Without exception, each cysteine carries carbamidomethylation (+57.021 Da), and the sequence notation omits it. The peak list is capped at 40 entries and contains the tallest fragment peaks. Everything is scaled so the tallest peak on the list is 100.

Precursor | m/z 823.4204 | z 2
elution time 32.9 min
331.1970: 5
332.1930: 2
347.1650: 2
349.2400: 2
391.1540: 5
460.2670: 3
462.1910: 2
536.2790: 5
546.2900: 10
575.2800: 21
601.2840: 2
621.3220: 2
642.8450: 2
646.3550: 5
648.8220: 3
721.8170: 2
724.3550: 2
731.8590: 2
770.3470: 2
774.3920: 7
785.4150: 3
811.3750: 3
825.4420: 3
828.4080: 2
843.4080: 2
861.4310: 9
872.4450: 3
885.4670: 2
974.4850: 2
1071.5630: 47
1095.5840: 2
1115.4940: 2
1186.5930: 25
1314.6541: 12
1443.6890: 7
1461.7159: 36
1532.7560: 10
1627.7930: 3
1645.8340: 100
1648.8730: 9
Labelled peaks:
* 331.1970 = y3
* 332.1930 = b3
* 536.2790 = y10^2+
* 546.2900 = y5
* 575.2800 = b5
* 648.8220 = y12-H2O^2+
* 774.3920 = y7
* 785.4150 = b7
* 843.4080 = y8-H2O
* 861.4310 = y8
* 872.4450 = b8
* 1071.5630 = y10
* 1186.5930 = y11
* 1314.6541 = y12
* 1443.6890 = y13-H2O
* 1461.7159 = y13
* 1532.7560 = y14
* 1645.8340 = parent
Potential peptides:
#1 LAFQDPLSEVSQSPK	99%
Molecular formula: C73H116N18O25
Calculated monoisotopic mass: 1644.8359 Da
Intensity explained: 84%
Bond coverage: 9 of 14
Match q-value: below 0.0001
Protein match: Rho-GTPase-activating protein 8 (PDIGIT_LOCUS14780, A0A9W4USM2)
Location: 163-177
Organism: Periconia digitata
Order taken from the database: P6-L7, E9-V10, S11-Q12, S13-K15

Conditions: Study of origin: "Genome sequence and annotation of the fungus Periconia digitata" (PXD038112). Sample species: Periconia digitata. Recorded for this sample: strain: Y3 (CNCM I-4278); material: mycelium. The proteins underwent trypsin digestion. The mass spectrometer used for acquisition was timsTOF Pro.